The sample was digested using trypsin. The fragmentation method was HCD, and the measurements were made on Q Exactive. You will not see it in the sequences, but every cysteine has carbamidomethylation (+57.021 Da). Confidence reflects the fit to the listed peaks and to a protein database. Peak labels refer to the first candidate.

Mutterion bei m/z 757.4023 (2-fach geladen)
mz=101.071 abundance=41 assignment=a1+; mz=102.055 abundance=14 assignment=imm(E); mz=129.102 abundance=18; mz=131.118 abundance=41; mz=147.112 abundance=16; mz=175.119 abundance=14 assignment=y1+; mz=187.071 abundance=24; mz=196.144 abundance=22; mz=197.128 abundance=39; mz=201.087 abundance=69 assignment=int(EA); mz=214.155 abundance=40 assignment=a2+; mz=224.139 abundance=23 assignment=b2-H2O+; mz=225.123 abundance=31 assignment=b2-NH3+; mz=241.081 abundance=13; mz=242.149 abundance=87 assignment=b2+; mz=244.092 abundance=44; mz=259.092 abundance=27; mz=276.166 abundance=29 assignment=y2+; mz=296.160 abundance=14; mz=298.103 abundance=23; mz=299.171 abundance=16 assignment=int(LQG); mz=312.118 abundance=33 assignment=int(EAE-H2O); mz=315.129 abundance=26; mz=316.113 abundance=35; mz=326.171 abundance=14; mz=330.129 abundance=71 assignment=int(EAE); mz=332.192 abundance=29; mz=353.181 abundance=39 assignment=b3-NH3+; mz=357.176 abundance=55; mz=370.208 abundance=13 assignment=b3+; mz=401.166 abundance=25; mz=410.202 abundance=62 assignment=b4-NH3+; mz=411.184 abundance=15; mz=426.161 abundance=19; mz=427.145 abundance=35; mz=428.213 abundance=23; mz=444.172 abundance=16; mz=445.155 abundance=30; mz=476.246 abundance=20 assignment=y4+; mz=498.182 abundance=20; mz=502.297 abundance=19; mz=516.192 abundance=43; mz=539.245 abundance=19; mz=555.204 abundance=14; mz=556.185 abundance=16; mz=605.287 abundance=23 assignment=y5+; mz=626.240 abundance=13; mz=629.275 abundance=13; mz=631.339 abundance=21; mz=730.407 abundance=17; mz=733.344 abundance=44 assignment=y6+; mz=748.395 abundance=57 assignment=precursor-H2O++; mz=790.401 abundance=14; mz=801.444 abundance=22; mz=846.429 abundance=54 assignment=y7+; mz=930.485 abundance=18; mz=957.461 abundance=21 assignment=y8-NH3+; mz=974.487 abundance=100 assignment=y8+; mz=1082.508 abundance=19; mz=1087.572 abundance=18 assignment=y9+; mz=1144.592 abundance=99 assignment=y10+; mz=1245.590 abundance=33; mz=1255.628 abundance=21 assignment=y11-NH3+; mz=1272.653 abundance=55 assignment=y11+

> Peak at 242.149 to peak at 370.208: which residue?
The residue matching the gap of 128.059 is glutamine (Q), residue mass 128.059.

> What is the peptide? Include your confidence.
QLQGIQIQEAETR
How sure: confident

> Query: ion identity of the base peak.
mz=974.487; ion=y8+; description=the last 8 residues (QIQEAETR), charge 1+

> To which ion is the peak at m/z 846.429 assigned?
Peak m/z 846.429 -> y7+: the last 7 residues (IQEAETR), charge 1+.

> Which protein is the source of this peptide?
Rab GTPase-binding effector protein 1 (RABEP1, Q15276), residues 542 to 554.